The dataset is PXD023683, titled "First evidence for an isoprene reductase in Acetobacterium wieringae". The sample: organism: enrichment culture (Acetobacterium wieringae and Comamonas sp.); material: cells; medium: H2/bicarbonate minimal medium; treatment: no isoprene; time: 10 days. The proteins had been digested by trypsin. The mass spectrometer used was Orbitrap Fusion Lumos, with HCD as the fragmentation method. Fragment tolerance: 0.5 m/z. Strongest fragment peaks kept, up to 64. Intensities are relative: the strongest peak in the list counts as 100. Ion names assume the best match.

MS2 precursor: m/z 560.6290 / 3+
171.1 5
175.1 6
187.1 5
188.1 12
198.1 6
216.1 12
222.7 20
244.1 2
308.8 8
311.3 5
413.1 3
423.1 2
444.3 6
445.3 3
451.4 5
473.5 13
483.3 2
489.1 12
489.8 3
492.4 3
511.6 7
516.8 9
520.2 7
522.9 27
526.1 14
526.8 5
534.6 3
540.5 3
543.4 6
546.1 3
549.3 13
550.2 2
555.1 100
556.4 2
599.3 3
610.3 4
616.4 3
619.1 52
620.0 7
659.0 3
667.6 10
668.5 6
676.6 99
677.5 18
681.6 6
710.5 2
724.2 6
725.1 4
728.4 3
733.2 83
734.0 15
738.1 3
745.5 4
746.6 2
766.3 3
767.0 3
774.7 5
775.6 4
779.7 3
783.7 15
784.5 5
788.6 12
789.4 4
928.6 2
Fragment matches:
* 175.1 = y1 +R
* 616.4 = y5
* 745.5 = y6 +E
* 473.5 = y8 2+ +TV
* 676.6 = y11 2+ +DKY
* 733.2 = y12 2+ +I
* 489.1 = y12 3+
* 783.7 = y13 2+ +T
* 522.9 = y13 3+
* 216.1 = b2 +NT
* 516.8 = y13-H2O 3+
* 188.1 = a2
* 222.7 = y3 2+ or b4 2+
* 619.1 = y10 2+ or b11 2+
* 746.6 = y6 isotope
Ranking: {"NTIDKYTVEGDLRR": "99%"}
Molecular formula: C71H118N22O25
Error: +0.8 ppm
Order taken from the database: D4-Y6, T7-V8, G10-R13